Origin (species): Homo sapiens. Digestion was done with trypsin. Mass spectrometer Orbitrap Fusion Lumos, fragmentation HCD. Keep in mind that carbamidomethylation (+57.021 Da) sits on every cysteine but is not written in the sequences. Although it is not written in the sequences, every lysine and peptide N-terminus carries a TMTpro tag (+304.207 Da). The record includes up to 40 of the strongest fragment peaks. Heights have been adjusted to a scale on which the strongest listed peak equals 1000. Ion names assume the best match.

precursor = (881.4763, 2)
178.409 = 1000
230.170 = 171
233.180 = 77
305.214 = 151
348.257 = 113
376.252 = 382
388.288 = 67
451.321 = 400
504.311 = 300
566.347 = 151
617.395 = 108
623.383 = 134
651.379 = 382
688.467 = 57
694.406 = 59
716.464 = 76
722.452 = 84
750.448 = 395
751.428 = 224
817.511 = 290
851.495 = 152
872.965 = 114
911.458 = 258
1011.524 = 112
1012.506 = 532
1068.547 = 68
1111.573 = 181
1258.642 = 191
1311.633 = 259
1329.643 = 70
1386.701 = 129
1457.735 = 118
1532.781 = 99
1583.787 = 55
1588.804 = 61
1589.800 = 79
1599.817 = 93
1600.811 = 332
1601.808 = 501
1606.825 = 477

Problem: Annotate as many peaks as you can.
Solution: 451.321 (y1) | 566.347 (y2) | 694.406 (y3) | 751.428 (y4) | 911.458 (y5) | 1012.506 (y6) | 1111.573 (y7) | 1258.642 (y8) | 1386.701 (y9) | 376.252 (b1) | 504.311 (b2) | 651.379 (b3) | 750.448 (b4) | 851.495 (b5) | 1011.524 (b6) | 1068.547 (b7) | 1311.633 (b9) | 348.257 (a1) | 623.383 (a3) | 722.452 (a4) | 872.965 (precursor-NH3 2+) | 305.214 (cleaved tag)

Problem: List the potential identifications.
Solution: AQFVTCGQDK
Conf.: high

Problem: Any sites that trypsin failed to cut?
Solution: Zero.

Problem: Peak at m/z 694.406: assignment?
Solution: The m/z 694.406 peak is y3, meaning the last 3 residues (QDK), charge 1+.